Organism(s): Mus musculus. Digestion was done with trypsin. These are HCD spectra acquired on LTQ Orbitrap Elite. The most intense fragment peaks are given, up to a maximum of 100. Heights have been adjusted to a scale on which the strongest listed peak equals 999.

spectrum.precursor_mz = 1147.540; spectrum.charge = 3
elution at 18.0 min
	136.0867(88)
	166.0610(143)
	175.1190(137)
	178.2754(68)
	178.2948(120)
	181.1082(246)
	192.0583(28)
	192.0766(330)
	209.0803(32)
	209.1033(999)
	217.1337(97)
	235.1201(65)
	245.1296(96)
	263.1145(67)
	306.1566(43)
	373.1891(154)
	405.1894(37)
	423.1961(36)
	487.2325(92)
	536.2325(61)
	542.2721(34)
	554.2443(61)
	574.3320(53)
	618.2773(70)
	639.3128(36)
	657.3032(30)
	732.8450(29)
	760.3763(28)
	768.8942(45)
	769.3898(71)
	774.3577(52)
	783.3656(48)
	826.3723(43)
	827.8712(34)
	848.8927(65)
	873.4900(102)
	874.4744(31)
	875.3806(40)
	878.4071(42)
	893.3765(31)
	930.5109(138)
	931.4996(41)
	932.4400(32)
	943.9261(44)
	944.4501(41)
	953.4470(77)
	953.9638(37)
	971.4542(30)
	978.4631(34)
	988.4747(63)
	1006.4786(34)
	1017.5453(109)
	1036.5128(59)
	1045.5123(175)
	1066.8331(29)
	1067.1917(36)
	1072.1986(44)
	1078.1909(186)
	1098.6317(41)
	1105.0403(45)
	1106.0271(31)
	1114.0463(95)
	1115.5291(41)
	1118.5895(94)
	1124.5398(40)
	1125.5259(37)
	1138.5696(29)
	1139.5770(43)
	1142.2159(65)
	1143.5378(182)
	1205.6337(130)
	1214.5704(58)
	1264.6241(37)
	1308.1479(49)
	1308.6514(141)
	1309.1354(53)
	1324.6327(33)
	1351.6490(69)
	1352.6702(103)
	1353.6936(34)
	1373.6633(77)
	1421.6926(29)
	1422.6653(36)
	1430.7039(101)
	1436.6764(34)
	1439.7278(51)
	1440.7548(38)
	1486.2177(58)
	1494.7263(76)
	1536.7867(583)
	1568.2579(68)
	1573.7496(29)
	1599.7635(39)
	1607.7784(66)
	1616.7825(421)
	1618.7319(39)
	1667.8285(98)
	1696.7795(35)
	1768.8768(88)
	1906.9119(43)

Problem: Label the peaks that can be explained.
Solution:
| m/z | ion |
|---|---|
| 175.1190 | y(1) |
| 574.3320 | y(5) |
| 873.4900 | y(8) |
| 930.5109 | y(9) |
| 1017.5453 | y(10) |
| 1118.5895 | y(11) |
| 1205.6337 | y(12) |
| 1352.6702 | y(13) |
| 1439.7278 | y(14) |
| 1536.7867 | y(15) |
| 768.8942 | y(15)++ |
| 1667.8285 | y(16) |
| 1768.8768 | y(17) |
| 1045.5123 | y(20)++ |
| 1114.0463 | y(21)++ |
| 1264.6241 | y(24)++ |
| 1308.1479 | y(25)++ |
| 1373.6633 | y(26)++ |
| 1430.7039 | y(27)++ |
| 1494.7263 | y(28)++ |
| 1568.2579 | y(29)++ |
| 1616.7825 | y(30)++ |
| 1078.1909 | y(30)+++ |
| 209.1033 | b(2) |
| 306.1566 | b(3) |
| 826.3723 | b(7) |
| 1214.5704 | b(11) |
| 1351.6490 | b(12) |
| 1421.6926 | y(14)-H2O |
| 760.3763 | y(15)-NH3++ |
| 944.4501 | y(18)-H2O++ |
| 988.4747 | y(19)-NH3++ |
| 1036.5128 | y(20)-H2O++ |
| 1105.0403 | y(21)-H2O++ |
| 1486.2177 | y(28)-NH3++ |
| 1607.7784 | y(30)-H2O++ |
| 878.4071 | b(16)-H2O++ |
| 943.9261 | b(17)-H2O++ |
| 181.1082 | a(2) |
| 217.1337 | int(PF-CO) |
| 235.1201 | int(HP) |
| 245.1296 | int(PF) |
| 373.1891 | int(PFQ) |
| 487.2325 | int(PFQN) |
| 554.2443 | int(PSHTM) |
| 618.2773 | int(PFQNM) |
| 769.3898 | y(15)++ M+1 |
| 1308.6514 | y(25)++ M+1 |

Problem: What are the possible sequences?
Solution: AHPFQNMSSTIHPSHTMPSFSTSGPTTSQAIR, confident, 99%